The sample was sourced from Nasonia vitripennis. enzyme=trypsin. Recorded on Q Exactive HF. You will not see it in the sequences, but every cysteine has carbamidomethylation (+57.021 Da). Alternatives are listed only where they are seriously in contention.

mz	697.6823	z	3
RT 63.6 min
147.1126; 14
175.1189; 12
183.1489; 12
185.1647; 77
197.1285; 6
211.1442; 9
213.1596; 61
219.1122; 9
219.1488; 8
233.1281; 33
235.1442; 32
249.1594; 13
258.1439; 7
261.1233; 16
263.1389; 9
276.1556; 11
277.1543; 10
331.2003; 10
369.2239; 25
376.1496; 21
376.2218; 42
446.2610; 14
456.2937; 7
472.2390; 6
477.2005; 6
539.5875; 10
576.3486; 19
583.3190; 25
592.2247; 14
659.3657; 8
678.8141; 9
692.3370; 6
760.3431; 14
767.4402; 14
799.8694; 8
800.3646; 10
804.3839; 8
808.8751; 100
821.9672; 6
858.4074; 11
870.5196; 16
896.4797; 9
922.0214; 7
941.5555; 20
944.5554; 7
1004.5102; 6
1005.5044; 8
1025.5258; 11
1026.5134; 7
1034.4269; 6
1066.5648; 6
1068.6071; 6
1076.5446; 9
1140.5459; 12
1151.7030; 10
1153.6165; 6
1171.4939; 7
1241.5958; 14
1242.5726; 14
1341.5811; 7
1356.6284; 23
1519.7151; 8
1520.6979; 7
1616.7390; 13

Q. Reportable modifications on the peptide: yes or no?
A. No modifications to list.

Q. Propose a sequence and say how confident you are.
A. VIYVPYDTDEEAIHAVEK
Reliability: secure

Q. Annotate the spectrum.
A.
ion	m/z
y(14)++	808.8751
a(2)	185.1647
b(2)	213.1596
b(3)	376.2218
int PY-CO	233.1281
int YV-CO	235.1442
y(5)	583.3190
y(12)	1356.6284
int PYD	376.1496
int PY	261.1233
y(11)	1241.5958
y(7)	767.4402
y(4)	446.2610
y(1)	147.1126
int PYDTD	592.2247
y(13)++	760.3431
y(14)	1616.7390
int IY-CO	249.1594
y(10)	1140.5459
y(9)	1025.5258
y(2)	276.1556
y(15)++	858.4074
int IY	277.1543
y(14)-NH3++	800.3646
y(8)	896.4797
y(12)++	678.8141
int YV	263.1389
y(14)-H2O++	799.8694
y(2)-H2O	258.1439
int PYDT	477.2005
int VP	197.1285

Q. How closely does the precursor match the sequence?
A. Calc. m/z 697.6809, error +2.0 ppm.

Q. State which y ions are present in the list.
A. y1, y2, y4, y5, y7, y8, y9, y10, y11, y12, y13, y14 and y15.

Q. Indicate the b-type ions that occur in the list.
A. b2 and b3.

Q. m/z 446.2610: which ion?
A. m/z 446.2610 is assigned as y(4), that is, the last 4 residues (AVEK), charge 1+.